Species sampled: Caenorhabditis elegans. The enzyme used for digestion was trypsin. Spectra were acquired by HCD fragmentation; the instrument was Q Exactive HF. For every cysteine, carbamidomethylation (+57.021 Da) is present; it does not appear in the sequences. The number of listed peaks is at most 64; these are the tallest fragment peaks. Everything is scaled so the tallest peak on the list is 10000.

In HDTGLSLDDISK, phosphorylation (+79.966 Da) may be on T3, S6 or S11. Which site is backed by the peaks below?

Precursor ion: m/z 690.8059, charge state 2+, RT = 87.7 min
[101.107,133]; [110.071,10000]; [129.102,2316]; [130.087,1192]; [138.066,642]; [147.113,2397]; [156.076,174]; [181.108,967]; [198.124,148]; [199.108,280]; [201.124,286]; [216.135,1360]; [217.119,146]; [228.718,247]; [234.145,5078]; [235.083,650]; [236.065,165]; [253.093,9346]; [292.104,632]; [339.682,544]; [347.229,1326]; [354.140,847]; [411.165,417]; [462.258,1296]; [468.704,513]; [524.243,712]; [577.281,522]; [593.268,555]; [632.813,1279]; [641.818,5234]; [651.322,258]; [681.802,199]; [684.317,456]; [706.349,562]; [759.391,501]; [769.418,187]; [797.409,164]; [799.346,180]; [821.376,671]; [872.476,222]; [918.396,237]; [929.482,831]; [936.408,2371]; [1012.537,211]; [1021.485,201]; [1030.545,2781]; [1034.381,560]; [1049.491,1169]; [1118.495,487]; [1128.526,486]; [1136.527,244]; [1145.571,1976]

It is on S6, making the peptide HDTGLS(ph)LDDISK. Looking at b3 at 354.140, b4 at 411.165 and b5 at 524.243, the match is with S6, not with T3. What is seen for y2 at 234.145, y3 at 347.229 and y4 at 462.258 fits S6 and does not fit S11.

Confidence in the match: confident
Interpreted peaks: 147.113 (y1), 234.145 (y2), 347.229 (y3), 462.258 (y4), 577.281 (y5), 1128.526 (y10), 253.093 (b2), 354.140 (b3), 411.165 (b4), 524.243 (b5), 1034.381 (b9), 129.102 (y1-H2O), 130.087 (y1-NH3), 216.135 (y2-H2O), 217.119 (y2-NH3), 759.391 (y7-H3PO4), 872.476 (y8-H3PO4), 929.482 (y9-H3PO4), 1030.545 (y10-H3PO4), 1145.571 (y11-H3PO4), 235.083 (b2-H2O), 593.268 (b6-H3PO4), 706.349 (b7-H3PO4), 821.376 (b8-H3PO4), 936.408 (b9-H3PO4), 468.704 (b9-H3PO4++), 1049.491 (b10-H3PO4), 1136.527 (b11-H3PO4), 641.818 (parent-H3PO4++), 681.802 (parent-H2O++), 201.124 (IS internal), 101.107 (imm(K)), 110.071 (imm(H))